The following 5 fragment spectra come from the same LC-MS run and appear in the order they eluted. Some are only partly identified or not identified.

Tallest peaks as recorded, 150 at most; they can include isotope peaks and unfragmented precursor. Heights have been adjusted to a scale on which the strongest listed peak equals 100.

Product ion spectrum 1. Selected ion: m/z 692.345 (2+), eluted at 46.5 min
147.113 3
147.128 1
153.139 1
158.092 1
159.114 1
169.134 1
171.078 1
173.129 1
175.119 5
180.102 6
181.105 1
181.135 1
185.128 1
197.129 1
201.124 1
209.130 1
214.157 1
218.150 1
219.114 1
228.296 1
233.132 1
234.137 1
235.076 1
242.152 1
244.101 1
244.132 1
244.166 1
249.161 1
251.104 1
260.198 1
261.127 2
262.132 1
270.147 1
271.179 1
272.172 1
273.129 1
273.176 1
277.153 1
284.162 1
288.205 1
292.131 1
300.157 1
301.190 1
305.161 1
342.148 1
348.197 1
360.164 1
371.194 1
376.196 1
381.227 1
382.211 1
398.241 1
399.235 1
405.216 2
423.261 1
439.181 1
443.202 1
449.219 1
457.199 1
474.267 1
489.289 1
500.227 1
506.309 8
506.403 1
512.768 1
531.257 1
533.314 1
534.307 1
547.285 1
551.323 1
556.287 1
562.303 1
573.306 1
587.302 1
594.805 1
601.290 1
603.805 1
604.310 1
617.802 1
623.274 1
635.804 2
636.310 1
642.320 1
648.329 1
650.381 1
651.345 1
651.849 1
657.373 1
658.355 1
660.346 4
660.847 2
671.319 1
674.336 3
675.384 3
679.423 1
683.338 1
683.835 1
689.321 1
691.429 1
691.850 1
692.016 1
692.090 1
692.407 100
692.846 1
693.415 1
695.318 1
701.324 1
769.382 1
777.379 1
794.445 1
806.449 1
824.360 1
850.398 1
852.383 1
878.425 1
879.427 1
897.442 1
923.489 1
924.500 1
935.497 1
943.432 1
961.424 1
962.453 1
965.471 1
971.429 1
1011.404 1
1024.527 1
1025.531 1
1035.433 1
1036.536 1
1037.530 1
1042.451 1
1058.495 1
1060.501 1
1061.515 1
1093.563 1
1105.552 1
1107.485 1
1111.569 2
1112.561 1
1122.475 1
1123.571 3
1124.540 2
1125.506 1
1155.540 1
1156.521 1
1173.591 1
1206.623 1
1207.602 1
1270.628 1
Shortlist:
#1 [+27.9949]-IMSTEDKQYLK, probability 0.75
#2 anything else, probability 0.25
Fragment annotation:
  147.113 y1
  260.198 y2
  273.129 b2
  342.148 b3-H2O
  360.164 b3
  423.261 y3
  443.202 b4-H2O
  512.768 y8++
  533.314 y4-H2O
  547.285 y9-H2O++
  551.323 y4
  556.287 y9++
  679.423 y5
  683.338 prec-H2O++
  683.835 prec-H2O++ iso1
  794.445 y6
  923.489 y7
  924.500 y7 iso1
  943.432 b8-H2O
  961.424 b8
  1024.527 y8
  1025.531 y8 iso1
  1093.563 y9-H2O
  1107.485 b9-NH3
  1111.569 y9

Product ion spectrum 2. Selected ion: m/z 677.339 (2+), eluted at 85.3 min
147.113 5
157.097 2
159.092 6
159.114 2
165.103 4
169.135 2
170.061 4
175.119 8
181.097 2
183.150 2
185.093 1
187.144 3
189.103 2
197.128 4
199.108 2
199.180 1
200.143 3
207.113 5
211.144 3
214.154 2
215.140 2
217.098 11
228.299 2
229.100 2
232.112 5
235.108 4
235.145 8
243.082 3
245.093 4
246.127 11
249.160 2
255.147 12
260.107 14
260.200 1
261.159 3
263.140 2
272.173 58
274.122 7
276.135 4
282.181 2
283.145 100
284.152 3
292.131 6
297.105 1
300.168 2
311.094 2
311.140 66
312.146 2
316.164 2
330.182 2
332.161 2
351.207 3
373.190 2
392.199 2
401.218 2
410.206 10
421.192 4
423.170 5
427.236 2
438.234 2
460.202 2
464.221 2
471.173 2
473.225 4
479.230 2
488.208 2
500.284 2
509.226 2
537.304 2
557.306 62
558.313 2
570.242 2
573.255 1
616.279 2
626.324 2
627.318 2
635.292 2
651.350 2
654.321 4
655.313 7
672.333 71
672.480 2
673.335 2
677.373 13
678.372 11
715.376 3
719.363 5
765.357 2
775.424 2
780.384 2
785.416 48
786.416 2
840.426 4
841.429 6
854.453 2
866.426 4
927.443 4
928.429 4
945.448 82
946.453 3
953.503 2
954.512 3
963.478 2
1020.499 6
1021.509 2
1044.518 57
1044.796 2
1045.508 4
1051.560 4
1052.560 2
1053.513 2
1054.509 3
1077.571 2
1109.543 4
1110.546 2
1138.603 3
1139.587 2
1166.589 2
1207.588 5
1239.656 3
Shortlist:
#1 FYVC[+57.0215]LNGVEPR, probability 0.90
Modified residues: carbamidomethylation on C4
Molecular formula: C61H92N16O17S
Cleavages seen: 8 of 10
Residues the ladder does not order: F1-Y2, L5-N6
Fragment annotation:
  175.119 y1
  255.147 y2-NH3
  272.173 y2
  283.145 a2
  311.140 b2
  312.146 b2 iso1
  373.190 int. VC[+57.0215]L
  392.199 b3-H2O
  401.218 y3
  410.206 b3
  423.170 int. YVC[+57.0215]
  464.221 y8-NH3++
  500.284 y4
  557.306 y5
  558.313 y5 iso1
  570.242 b4
  654.321 y6-NH3
  927.443 y8-NH3

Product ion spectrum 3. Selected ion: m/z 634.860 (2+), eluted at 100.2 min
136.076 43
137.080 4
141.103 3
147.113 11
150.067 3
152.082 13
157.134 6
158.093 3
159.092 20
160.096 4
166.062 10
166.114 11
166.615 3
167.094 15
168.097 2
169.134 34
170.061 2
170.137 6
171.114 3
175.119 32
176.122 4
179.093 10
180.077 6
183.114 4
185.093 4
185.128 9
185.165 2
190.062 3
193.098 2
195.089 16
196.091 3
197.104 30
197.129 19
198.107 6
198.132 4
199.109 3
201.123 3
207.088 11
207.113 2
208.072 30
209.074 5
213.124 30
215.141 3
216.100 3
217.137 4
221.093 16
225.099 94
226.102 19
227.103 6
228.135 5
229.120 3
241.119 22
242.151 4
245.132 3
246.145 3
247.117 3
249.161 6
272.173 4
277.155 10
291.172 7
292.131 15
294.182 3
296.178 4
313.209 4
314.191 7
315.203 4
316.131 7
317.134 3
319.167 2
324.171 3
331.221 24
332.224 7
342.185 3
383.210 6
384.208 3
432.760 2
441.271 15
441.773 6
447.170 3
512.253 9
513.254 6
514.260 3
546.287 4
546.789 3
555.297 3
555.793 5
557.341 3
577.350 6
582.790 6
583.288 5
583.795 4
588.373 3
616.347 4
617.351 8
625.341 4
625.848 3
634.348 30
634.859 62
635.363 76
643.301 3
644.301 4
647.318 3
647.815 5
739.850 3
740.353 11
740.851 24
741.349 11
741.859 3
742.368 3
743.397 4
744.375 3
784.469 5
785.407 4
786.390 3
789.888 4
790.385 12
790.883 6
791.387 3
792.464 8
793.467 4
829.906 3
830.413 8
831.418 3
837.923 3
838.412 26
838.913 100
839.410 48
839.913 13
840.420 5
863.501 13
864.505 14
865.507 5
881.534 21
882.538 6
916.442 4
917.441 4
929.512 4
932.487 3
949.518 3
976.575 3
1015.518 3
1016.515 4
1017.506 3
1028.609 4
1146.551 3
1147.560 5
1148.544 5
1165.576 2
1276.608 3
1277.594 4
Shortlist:
#1 YGALAGFGLSLAK via the M+1 peak, probability 0.55
#2 anything else, probability 0.45
Fragment annotation:
  136.076 Y immonium
  137.080 Y immonium iso1
  147.113 y1
  193.098 a2
  201.123 y2-NH3
  221.093 b2
  292.131 b3
  588.373 y6
  792.464 y8
  793.467 y8 iso1
  863.501 y9
  864.505 y9 iso1
  865.507 y9 iso2

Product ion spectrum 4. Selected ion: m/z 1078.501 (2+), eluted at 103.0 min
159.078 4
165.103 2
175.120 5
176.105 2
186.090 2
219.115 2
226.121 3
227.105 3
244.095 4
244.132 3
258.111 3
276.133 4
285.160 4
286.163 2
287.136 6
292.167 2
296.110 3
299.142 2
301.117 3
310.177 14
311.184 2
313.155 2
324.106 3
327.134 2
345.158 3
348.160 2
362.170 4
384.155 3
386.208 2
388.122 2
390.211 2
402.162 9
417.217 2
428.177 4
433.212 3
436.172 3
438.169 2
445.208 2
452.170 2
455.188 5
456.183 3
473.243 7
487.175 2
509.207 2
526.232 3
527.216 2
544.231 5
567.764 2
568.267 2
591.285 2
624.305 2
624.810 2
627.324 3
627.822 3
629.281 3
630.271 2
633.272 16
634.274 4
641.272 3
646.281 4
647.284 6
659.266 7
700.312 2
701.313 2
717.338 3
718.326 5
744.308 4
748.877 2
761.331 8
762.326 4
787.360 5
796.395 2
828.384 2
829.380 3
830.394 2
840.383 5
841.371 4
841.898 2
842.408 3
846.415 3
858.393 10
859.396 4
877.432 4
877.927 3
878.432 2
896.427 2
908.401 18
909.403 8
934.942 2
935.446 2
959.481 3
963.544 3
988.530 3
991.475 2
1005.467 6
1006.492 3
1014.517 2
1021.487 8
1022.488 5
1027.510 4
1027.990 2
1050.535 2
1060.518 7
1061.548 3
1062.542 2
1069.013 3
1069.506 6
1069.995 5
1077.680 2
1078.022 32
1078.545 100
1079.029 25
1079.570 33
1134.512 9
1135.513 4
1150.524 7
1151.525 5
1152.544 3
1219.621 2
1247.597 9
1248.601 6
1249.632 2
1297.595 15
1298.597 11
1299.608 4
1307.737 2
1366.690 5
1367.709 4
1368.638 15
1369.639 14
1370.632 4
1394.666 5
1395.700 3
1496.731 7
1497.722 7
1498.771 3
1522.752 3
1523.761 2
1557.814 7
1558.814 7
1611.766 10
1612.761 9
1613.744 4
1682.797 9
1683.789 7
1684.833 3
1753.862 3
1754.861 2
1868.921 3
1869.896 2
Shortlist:
#1 TGQDAADKAFEIFQC[+57.0215]YYK via the M+1 peak, probability 0.99
Modified residues: carbamidomethylation on C15
Molecular formula: C97H139N23O31S
Cleavages seen: 15 of 17
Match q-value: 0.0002
Protein: Antennal binding protein (100134928, Q2F5L4)
Species: Bombyx mori
Residues the ladder does not order: T1-G2, Y17-K18
Fragment annotation:
  159.078 b2
  186.090 int. GQ
  219.115 int. AF
  244.095 int. QD
  244.132 int. DK
  258.111 int. DAA
  276.133 int. FQ
  287.136 b3
  292.167 y2-H2O
  299.142 int. YY-CO
  301.117 int. GQD
  310.177 y2
  327.134 int. YY
  384.155 b4-H2O
  386.208 int. AADK
  402.162 b4
  455.188 b5-H2O
  473.243 y3
  526.232 b6-H2O
  527.216 b6-NH3
  544.231 b6
  567.764 b11++
  568.267 b11++ iso1
  624.305 b12++
  624.810 b12++ iso1
  633.272 y4
  634.274 y4 iso1
  659.266 b7
  744.308 y5-NH3
  748.877 y11++
  761.331 y5
  787.360 b8
  840.383 b9-H2O
  841.371 b9-NH3
  841.898 y13++
  858.393 b9
  859.396 b9 iso1
  908.401 y6
  909.403 y6 iso1
  934.942 y15++
  935.446 y15++ iso1
  1005.467 b10
  1021.487 y7
  1022.488 y7 iso1
  1134.512 b11
  1135.513 b11 iso1
  1150.524 y8
  1151.525 y8 iso1
  1247.597 b12
  1248.601 b12 iso1
  1297.595 y9
  1298.597 y9 iso1
  1299.608 y9 iso2
  1368.638 y10
  1369.639 y10 iso1
  1370.632 y10 iso2
  1394.666 b13
  1496.731 y11
  1611.766 y12
  1612.761 y12 iso1
  1682.797 y13
  1683.789 y13 iso1

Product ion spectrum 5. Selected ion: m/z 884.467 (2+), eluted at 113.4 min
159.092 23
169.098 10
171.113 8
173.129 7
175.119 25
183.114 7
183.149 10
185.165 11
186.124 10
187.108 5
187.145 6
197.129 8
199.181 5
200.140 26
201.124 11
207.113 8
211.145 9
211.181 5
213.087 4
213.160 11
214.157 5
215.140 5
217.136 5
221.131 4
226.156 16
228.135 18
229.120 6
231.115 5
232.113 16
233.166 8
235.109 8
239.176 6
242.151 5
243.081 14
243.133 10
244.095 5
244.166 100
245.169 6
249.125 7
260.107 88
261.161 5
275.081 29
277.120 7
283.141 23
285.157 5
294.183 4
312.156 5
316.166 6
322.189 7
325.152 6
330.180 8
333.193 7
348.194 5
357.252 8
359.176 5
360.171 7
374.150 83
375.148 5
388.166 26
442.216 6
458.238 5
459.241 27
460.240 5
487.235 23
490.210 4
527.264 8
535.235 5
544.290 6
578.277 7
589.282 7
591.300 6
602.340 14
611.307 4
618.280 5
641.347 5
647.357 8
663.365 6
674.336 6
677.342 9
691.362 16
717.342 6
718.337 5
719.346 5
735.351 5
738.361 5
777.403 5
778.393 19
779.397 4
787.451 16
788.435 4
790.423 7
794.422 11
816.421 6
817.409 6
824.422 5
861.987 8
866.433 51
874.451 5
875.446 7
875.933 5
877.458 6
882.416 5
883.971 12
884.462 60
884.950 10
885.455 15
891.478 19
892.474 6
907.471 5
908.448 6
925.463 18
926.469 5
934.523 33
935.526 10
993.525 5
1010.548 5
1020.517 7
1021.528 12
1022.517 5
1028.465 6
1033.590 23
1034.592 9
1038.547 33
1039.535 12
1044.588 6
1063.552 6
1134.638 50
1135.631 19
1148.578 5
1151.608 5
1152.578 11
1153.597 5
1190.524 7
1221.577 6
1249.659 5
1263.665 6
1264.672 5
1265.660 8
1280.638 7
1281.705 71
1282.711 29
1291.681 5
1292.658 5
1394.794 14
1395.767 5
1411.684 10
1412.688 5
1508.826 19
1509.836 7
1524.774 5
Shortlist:
#1 VC[+57.0215]NIFTVFK[+57.0215]NMLPK, probability 0.90
Modified residues: carbamidomethylation on C2 and carbamidomethylation on K9
Molecular formula: C81H130N20O20S2
Cleavages seen: 11 of 13
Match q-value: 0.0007
Residues the ladder does not order: V1-C2, P13-K14
Fragment annotation:
  173.129 int. TV-CO
  183.114 int. TV-H2O
  183.149 int. LP-CO
  200.140 int. NI-CO
  201.124 int. TV
  211.145 int. LP
  221.131 int. FT-CO
  226.156 y2-H2O
  228.135 int. NI
  231.115 int. FT-H2O
  232.113 a2
  233.166 int. IF-CO
  244.166 y2
  245.169 y2 iso1
  249.125 int. FT
  260.107 b2
  261.161 int. IF
  275.081 int. C[+57.0215]N
  330.180 int. FTV-H2O
  333.193 int. FK[+57.0215]
  348.194 int. FTV
  357.252 y3
  359.176 int. NML
  374.150 b3
  388.166 int. C[+57.0215]NI
  459.241 a4
  460.240 a4 iso1
  487.235 b4
  535.235 int. C[+57.0215]NIF
  544.290 int. K[+57.0215]NML
  578.277 int. FK[+57.0215]NM
  602.340 y5
  717.342 b6-H2O
  735.351 b6
  787.451 y6
  934.523 y7
  935.526 y7 iso1
  1033.590 y8
  1034.592 y8 iso1
  1134.638 y9
  1280.638 b10
  1281.705 y10
  1282.711 y10 iso1
  1394.794 y11
  1411.684 b11
  1412.688 b11 iso1
  1508.826 y12
  1509.836 y12 iso1
  1524.774 b12

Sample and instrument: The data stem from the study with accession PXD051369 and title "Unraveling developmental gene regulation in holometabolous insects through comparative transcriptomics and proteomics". Species sampled: Bombyx mori. Cryo-milled whole animals lysed in LDS/DTT, short NuPAGE gel run, in-gel trypsin digestion, C18 StageTips; 50 cm C18 nanoLC, Orbitrap Exploris 480, positive mode, top-20 DDA; MaxQuant LFQ. The sample: material: whole animal; time: pupa, day 3 post-pupation; stage: pupa. The digest was prepared with trypsin. Instrument: Orbitrap Exploris 480 (fragmentation by HCD).